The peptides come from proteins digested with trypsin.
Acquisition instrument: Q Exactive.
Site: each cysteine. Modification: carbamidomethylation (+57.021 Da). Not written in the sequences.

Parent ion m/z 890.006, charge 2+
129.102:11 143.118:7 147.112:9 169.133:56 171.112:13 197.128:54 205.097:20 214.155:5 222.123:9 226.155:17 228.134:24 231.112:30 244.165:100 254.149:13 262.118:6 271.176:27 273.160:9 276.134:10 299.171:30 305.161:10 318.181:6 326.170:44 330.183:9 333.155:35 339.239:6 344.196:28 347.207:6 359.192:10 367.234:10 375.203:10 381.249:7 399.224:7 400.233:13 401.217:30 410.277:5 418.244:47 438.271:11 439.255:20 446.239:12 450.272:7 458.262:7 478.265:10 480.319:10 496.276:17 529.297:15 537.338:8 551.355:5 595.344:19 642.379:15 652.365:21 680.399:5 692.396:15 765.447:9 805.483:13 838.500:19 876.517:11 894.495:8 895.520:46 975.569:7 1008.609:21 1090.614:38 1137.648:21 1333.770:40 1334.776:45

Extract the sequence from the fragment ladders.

The precursor sits at m/z 890.006 with charge 2+, so the neutral mass is 1777.997 Da.

y series, reading in from the C-terminus, initial value water plus a proton (19.018):
y1 147.112: +128.094 = K
y2 244.165: +97.053 = P
y3 359.192: +115.027 = D
y4 458.262: +99.070 = V
y5 529.297: +71.035 = A
y6 642.379: +113.082 = L/I
y8 838.500: +196.121 = a gap that could be P + V
y9 895.520: +57.020 = G
y10 1008.609: +113.089 = L/I
y ion 1333.770: +325.161 = a gap, not read here
From the last y ion to the whole peptide (MH+): 445.23 = a gap, not read here

We read the b series from the N-terminus, starting from a proton (1.007):
b2 205.097: +204.090 = a gap that could be F + G
b3 318.181: +113.084 = L/I
b4 375.203: +57.022 = G
b5 446.239: +71.036 = A

Sequence with mass gaps: (204.090 Da)LGA(325.161 Da)LG(196.121 Da)LAVDPK. Leu and Ile weigh the same, so both are written L.

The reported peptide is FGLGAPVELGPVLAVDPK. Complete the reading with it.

FG weighs 204.090, for the gap of 204.090.
PVE weighs 325.164, for the gap of 325.161.
PV weighs 196.121, for the gap of 196.121.
Calculated mass 1777.998 Da; observed 1777.997 Da.

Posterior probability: 0.99
Peak annotations:
- y1, 147.112
- y2, 244.165
- y3, 359.192
- y4, 458.262
- y5, 529.297
- y6, 642.379
- y8, 838.500
- y9, 895.520
- y10, 1008.609
- y13, 1333.770
- b2, 205.097
- b3, 318.181
- b4, 375.203
- b5, 446.239
- y1-18, 129.102
- y2-18, 226.155
- y9-18^2, 439.255
- a4, 347.207
- a5, 418.244
- internal-GLG, 228.134
- internal-GPV, 254.149
- internal-GLGA, 299.171
- internal-PVE, 326.170
- internal-LGPV, 367.234
- internal-PVLA, 381.249
- internal-VELG, 399.224
- internal-PVLAV, 480.319
- internal-PVELG, 496.276
- internal-PVLAVD, 595.344
- y13 isotope, 1334.776